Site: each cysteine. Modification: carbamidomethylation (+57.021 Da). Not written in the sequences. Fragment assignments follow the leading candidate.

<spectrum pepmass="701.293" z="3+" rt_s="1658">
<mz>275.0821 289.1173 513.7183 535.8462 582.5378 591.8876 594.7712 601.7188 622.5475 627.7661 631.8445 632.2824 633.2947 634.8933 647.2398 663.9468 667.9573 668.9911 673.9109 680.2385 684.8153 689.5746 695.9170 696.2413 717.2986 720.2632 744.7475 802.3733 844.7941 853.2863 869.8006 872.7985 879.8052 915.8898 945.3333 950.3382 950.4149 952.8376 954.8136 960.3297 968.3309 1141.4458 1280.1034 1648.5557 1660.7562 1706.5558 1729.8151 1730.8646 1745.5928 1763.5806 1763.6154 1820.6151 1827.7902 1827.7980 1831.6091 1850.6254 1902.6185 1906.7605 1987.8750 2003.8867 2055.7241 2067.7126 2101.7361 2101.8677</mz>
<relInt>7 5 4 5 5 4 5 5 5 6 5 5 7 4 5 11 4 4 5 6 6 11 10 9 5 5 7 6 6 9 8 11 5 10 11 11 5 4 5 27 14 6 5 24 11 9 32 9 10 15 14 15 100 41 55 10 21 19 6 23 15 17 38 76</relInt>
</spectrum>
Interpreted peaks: y15+ 1827.79 | precursor+ 2101.87 | y15-H3PO4+ 1729.82 | b2+ 275.08 | y9+ 1141.45 | y10++ 627.77 | y5+ 632.28 | y8++ 513.72
Assignment: NCPS[+79.9663]PVLIDCPHPNCNK - 90%
PTMs: phosphorylation on S4
Elemental formula: C83H133N26O30PS3
Calculated mass: 2100.8581 Da
Intensity explained: 27%
From protein: Zinc finger protein 609 (ZNF609, O15014)
Residues: 488-504
Species: Homo sapiens
Precursor neutral mass: 2100.857 Da
Stretches of unproven order: N1-C2, P3-L7, C10-H12, P13-K17

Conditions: This one is from Homo sapiens. Conditions of this sample: strain: HEK293T; material: cell lysate; extract: TiO2 phosphopeptide enrichment. Peptides were produced with trypsin as the protease.